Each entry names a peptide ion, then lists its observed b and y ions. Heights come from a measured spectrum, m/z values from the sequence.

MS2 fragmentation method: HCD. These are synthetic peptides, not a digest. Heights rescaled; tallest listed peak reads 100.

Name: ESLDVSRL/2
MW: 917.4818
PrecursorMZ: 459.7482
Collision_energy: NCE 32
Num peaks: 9
132.102 3 y1
217.082 8 b2
288.203 4 y2
351.711 1 y6^2+
375.235 48 y3
474.303 53 y4
589.330 100 y5
702.414 26 y6
789.446 9 y7

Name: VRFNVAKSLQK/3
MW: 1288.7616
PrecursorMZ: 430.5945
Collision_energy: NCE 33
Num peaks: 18
147.113 20 y1
256.177 7 b2
259.148 10 b4^2+
275.171 11 y2
302.195 3 y5^2+
388.255 8 y3
403.245 6 b3
451.764 18 b8^2+
475.287 34 y4
508.306 9 b9^2+
517.288 100 b4
572.335 2 b10^2+
603.382 33 y5
616.357 50 b5
674.420 17 y6
687.394 49 b6
815.489 12 b7
902.521 4 b8

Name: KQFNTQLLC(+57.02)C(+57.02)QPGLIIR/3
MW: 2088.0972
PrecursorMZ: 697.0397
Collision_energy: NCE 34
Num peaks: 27
175.119 17 y1
257.161 2 b2
288.203 7 y2
310.164 1 b5^2+
334.726 10 y6^2+
374.193 4 b6^2+
401.287 7 y3
404.229 2 b3
430.735 4 b7^2+
478.771 2 y8^2+
487.277 1 b8^2+
514.371 3 y4
518.272 3 b4
558.786 2 y9^2+
571.393 11 y5
619.320 4 b5
668.445 100 y6
747.378 16 b6
796.504 13 y7
843.445 5 y14^2+
860.462 21 b7
956.535 27 y8
973.547 14 b8
1116.565 25 y9
1133.577 3 b9
1229.649 5 y10
1342.733 1 y11

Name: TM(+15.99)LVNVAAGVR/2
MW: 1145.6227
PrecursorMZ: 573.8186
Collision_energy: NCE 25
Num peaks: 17
175.119 8 y1
249.090 79 b2
331.209 9 y3
362.174 45 b3
402.246 14 y4
461.243 22 b4
473.283 37 y5
523.295 9 y10^2+
572.352 16 y6
575.286 6 b5
674.354 9 b6
686.394 87 y7
745.391 3 b7
785.463 61 y8
816.428 2 b8
898.547 100 y9
972.518 2 b10

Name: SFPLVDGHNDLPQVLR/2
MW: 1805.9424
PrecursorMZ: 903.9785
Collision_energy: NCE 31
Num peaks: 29
175.119 16 y1
235.108 12 b2
288.203 7 y2
332.160 21 b3
387.271 4 y3
445.245 9 b4
515.330 3 y4
544.313 2 b5
546.301 8 y9^2+
574.812 9 y10^2+
612.383 43 y5
632.326 11 y11^2+
681.860 19 y12^2+
725.467 42 y6
738.402 6 y13^2+
786.928 100 y14^2+
840.494 13 y7
853.420 3 b8
860.462 4 y15^2+
954.537 27 y8
967.463 1 b9
1082.490 4 b10
1091.596 15 y9
1148.617 36 y10
1195.574 4 b11
1263.644 45 y11
1362.712 19 y12
1475.797 7 y13
1572.849 6 y14

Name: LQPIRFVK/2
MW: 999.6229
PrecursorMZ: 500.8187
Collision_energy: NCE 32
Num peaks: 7
147.113 5 y1
242.150 21 b2
380.247 26 y6^2+
549.351 2 y4
662.435 2 y5
759.488 100 y6
854.525 1 b7

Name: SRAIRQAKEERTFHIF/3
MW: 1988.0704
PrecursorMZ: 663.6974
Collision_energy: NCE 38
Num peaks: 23
166.086 78 y1
244.140 39 b2
279.170 67 y2
292.685 100 b5^2+
315.178 17 b3
356.714 33 b6^2+
392.233 11 b7^2+
416.229 28 y3
428.262 17 b4
456.280 50 b8^2+
520.802 39 b9^2+
584.363 17 b5
585.323 44 b10^2+
663.373 67 b11^2+
713.897 22 b12^2+
787.432 39 b13^2+
820.446 17 y6
855.961 56 b14^2+
873.476 78 y14^2+
949.489 44 y7
1078.532 17 y8
1206.627 22 y9
1277.664 17 y10

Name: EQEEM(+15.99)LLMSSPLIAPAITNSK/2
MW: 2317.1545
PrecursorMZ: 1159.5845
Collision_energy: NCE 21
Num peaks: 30
234.145 4 y2
348.188 7 y3
387.151 2 b3
449.235 29 y4
516.194 2 b4
562.320 7 y5
633.357 2 y6
663.229 6 b5
730.409 100 y7
776.313 16 b6
801.446 97 y8
889.397 33 b7
914.531 13 y9
966.513 2 y18^2+
1020.438 36 b8
1027.615 2 y10
1031.034 3 y19^2+
1107.470 17 b9
1124.667 72 y11
1194.502 19 b10
1211.699 39 y12
1298.731 51 y13
1404.639 5 b12
1429.772 48 y14
1517.723 27 b13
1542.856 17 y15
1588.760 29 b14
1655.940 7 y16
1802.975 3 y17
1869.934 5 b17

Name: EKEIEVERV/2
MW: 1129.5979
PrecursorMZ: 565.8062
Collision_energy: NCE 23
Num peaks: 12
258.145 13 b2
274.187 8 y2
387.187 29 b3
403.230 13 y3
500.271 11 b4
501.285 28 y8^2+
502.298 24 y4
507.267 24 b8^2+
629.314 4 b5
631.341 64 y5
744.425 51 y6
873.468 100 y7